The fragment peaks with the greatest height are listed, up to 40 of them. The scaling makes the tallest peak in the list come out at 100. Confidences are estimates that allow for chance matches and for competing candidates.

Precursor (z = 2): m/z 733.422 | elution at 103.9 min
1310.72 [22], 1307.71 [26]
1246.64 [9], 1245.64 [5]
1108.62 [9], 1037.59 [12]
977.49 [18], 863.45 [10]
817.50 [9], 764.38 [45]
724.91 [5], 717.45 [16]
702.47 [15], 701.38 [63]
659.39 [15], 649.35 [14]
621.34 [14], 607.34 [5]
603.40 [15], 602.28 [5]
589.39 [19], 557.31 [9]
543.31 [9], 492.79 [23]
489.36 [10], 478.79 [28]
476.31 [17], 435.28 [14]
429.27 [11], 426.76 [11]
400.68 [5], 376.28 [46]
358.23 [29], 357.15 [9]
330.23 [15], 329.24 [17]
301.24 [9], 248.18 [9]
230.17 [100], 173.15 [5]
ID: (tmt)-QAGYDVNIK(tmt)
Confidence in the match: secure, 99%
Chemical formula: C60[13C]8H110N14[15N]2O19; Explained intensity: 50%; Backbone bonds with an ion: 7 of 8; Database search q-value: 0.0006; Observed mass: 1464.829 Da; Peptide ends: one end was not made by the enzyme; Order taken from the database: G3-Y4
Peak identities:
230.17  intact tag
330.23  a_1
358.23  b_1
376.28  y_1
429.27  b_2
489.36  y_2
603.40  y_3
649.35  b_4
702.47  y_4
724.91  precursor-NH3^2
764.38  b_5
817.50  y_5
863.45  b_6
977.49  b_7
1037.59  y_7
1108.62  y_8

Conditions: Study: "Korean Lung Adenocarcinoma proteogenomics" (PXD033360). Taxonomy: Homo sapiens. The sample: material: lung tissue; clinical group: never-smoker lung adenocarcinoma without EGFR or ALK alteration; extract: tryptic peptides, high-pH reversed-phase fraction, global proteome; fraction: 12. Digestion protease: trypsin. Fragmentation: HCD; instrument: Q Exactive.